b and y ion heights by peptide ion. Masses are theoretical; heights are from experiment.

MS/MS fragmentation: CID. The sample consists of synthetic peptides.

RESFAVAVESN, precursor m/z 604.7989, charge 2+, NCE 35
220.0928 113 y2
286.1510 8 b2
296.1479 20 b5++
349.1354 314 y3
373.1830 16 b3
381.2007 26 b7++
430.7349 126 b8++
448.2038 217 y4
495.2562 225 b9++
519.2409 536 y5
520.2514 162 b4
538.7722 299 b10++
591.2885 77 b5
618.3093 80 y6
689.3464 63 y7
690.3569 895 b6
761.3940 404 b7
836.4149 15 y8
860.4625 999 b8
923.4469 8 y9
989.5051 353 b9
1052.4895 1 y10
1076.5371 224 b10

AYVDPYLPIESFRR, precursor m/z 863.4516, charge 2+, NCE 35
331.2201 31 y2
334.1761 19 b3
449.2031 28 b4
452.7536 765 y7++
478.2885 43 y3
509.2956 432 y8++
546.2559 33 b5
565.3205 608 y4
590.8273 130 y9++
639.3537 416 y10++
694.3631 112 y5
696.8671 112 y11++
709.3192 93 b6
746.4014 79 y12++
776.3958 28 b13++
807.4471 94 y6
822.4033 308 b7
904.4999 999 y7
919.4560 16 b8
1017.5840 182 y8
1032.5400 16 b9
1161.5826 117 b10
1180.6473 32 y9
1248.6146 5 b11
1277.7001 101 y10
1392.7271 31 y11
1395.6831 8 b12
1551.7842 126 b13

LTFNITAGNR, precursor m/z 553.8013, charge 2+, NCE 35
175.1190 11 y1
215.1390 71 b2
259.6377 1 y5++
289.1619 25 y2
316.1797 3 y6++
346.1833 203 y3
362.2074 6 b3
373.2012 4 y7++
417.2205 213 y4
446.7354 284 y8++
476.2504 117 b4
497.2592 60 y9++
518.2681 999 y5
589.3344 246 b5
631.3522 271 y6
690.3821 56 b6
745.3951 218 y7
761.4192 59 b7
818.4407 12 b8
892.4636 347 y8
932.4836 15 b9
993.5112 29 y9

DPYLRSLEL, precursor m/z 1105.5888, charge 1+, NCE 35
374.2286 1 y3
376.1503 1 b3
461.2606 1 y4
489.2344 1 b4
617.3617 4 y5
645.3355 3 b5
730.4457 6 y6
732.3675 1 b6
845.4516 1 b7
893.5091 22 y7
974.4942 20 b8
990.5618 999 y8

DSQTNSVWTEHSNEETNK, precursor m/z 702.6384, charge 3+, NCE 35
203.0663 8 b2
246.1266 2 y4++
261.1557 3 y2
331.1248 20 b3
362.2034 6 y3
411.1854 1 y7++
432.1725 50 b4
479.7149 36 y8++
491.2460 25 y4
544.2361 35 y9++
546.2155 35 b5
594.7600 198 y10++
620.2886 34 y5
633.2474 36 b6
643.2758 25 b11++
686.7918 38 b12++
687.7997 222 y11++
732.3159 20 b7
734.3315 17 y6
737.3339 179 y12++
743.8133 10 b13++
780.8499 354 y13++
808.3346 12 b14++
821.3635 32 y7
837.8713 538 y14++
872.8559 19 b15++
888.3952 999 y15++
918.3952 21 b8
923.3798 26 b16++
952.4245 235 y16++
958.4225 11 y8
1019.4429 7 b9
1087.4651 8 y9
1148.4855 2 b10
1188.5127 3 y10
1285.5443 3 b11
1374.5920 2 y11
1560.6925 1 y13

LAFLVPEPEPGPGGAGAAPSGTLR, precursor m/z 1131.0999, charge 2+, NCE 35
332.1969 25 b3
389.2507 3 y3
445.2809 73 b4
446.2722 17 y4
533.3042 3 y5
544.3494 209 b5
556.2964 3 y13++
584.8071 1 y14++
630.3569 137 y6
633.3335 72 y15++
641.4021 8 b6
701.3940 60 y7
746.3812 160 y17++
770.4447 56 b7
772.4312 11 y8
810.9025 4 y18++
829.4526 57 y9
867.4974 1 b8
900.4897 14 y10
908.9630 160 y20++
957.5112 14 y11
996.5400 81 b9
1014.5327 2 y12
1074.5579 2 y23++
1093.5928 1 b10
1111.5854 25 y13
1150.6143 8 b11
1168.6069 5 y14
1247.6670 4 b12
1265.6597 258 y15
1304.6885 6 b13
1361.7100 8 b14
1394.7023 7 y16
1432.7471 31 b15
1489.7686 4 b16
1491.7550 256 y17
1560.8057 32 b17
1620.7976 19 y18
1631.8428 91 b18
1717.8503 999 y19
1728.8955 2 b19
1816.9188 27 y20
1872.9491 1 b21
1930.0028 1 y21
1973.9967 2 b22

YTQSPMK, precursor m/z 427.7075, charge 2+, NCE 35
147.1128 98 y1
231.6227 2 y4++
265.1183 364 b2
278.1533 23 y2
295.6520 17 y5++
346.1758 21 y6++
375.2061 108 y3
393.1768 65 b3
462.2381 279 y4
480.2089 32 b4
577.2617 25 b5
590.2966 999 y5
691.3444 299 y6
708.3021 151 b6

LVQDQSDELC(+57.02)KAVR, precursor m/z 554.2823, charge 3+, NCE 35
173.1159 1 y3++
175.1190 2 y1
213.1598 79 b2
237.1634 3 y4++
274.1874 1 y2
317.1787 7 y5++
341.2183 29 b3
345.2245 5 y3
373.7207 12 y6++
438.2420 26 y7++
456.2453 14 b4
473.3195 11 y4
495.7555 20 y8++
539.2715 63 y9++
584.3038 8 b5
603.3008 54 y10++
633.3501 3 y5
660.8143 252 y11++
671.3359 4 b6
694.3297 1 b12++
724.8436 999 y12++
746.4341 2 y6
774.3777 56 y13++
786.3629 6 b7
875.4767 2 y7
915.4054 3 b8
1028.4895 1 b9
1077.5358 1 y9
1188.5201 1 b10

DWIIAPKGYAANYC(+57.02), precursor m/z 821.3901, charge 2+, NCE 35
302.1135 234 b2
342.1118 241 y2
415.1976 364 b3
441.2476 23 b8++
456.1548 77 y3
522.2344 15 y9++
527.1918 78 y4
528.2817 258 b4
557.7529 13 y10++
558.2979 1 b10++
593.8164 14 b11++
598.2290 72 y5
599.3188 421 b5
614.2950 19 y11++
650.8379 90 b12++
670.8370 77 y12++
696.3715 18 b6
732.3695 718 b13++
761.2923 28 y6
763.8766 28 y13++
824.4665 1 b7
881.4880 36 b8
946.4088 17 y8
1043.4615 999 y9
1044.5513 507 b9
1114.4987 742 y10
1115.5884 479 b10
1186.6255 219 b11
1227.5826 286 y11
1300.6685 327 b12
1340.6667 36 y12
1463.7318 290 b13

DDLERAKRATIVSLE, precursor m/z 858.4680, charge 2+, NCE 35
261.1445 4 y2
344.1452 5 b3
348.1765 3 y3
447.2449 6 y4
473.1878 5 b4
492.7647 6 b8++
528.2833 6 b9++
544.3271 4 y10++
560.3290 7 y5
578.8071 9 b10++
622.3777 106 y11++
629.2889 23 b5
635.3491 22 b11++
661.3767 21 y6
684.8834 29 b12++
686.8990 14 y12++
700.3260 13 b6
728.3994 41 b13++
732.4138 8 y7
743.4410 999 y13++
784.9414 114 b14++
800.9545 674 y14++
828.4210 46 b7
888.5149 26 y8
984.5221 14 b8
1016.6099 18 y9
1055.5592 5 b9
1087.6470 49 y10
1156.6069 3 b10
1243.7480 2 y11
1269.6909 2 b11
1368.7594 1 b12
1372.7906 2 y12
1455.7914 1 b13
1485.8748 1 y13
1600.9017 1 y14